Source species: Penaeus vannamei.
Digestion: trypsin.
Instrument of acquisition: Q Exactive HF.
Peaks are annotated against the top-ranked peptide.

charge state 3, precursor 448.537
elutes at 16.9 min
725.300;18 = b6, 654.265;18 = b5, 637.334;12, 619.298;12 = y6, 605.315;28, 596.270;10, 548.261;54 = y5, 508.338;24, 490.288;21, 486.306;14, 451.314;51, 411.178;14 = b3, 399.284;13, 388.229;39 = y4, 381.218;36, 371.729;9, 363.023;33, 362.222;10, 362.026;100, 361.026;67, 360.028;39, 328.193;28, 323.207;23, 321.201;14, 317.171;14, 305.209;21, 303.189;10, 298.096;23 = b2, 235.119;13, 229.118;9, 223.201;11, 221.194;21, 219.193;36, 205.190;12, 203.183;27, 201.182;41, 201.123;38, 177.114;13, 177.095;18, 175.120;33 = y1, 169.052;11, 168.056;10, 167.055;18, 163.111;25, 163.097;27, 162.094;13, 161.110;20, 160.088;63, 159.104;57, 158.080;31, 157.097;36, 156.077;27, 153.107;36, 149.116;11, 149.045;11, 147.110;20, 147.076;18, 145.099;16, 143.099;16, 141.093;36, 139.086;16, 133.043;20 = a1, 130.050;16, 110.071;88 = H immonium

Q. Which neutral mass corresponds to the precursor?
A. The m/z less the proton mass (1.00728), all multiplied by 3, is 1342.589 Da.

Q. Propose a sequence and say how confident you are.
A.
1. C[Carbamidomethyl]HLENAAC[Carbamidomethyl]GGVR 99%

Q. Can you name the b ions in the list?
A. b2, b3, b5 and b6.

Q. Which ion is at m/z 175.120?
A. m/z 175.120 is assigned as y1, that is, the last residue (R), charge 1+.

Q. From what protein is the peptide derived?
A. Kazal-type proteinase inhibitor (Q673H2), residues 51 to 62 (other genes whose proteins hold it: 1).

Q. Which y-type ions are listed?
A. y1, y4, y5 and y6.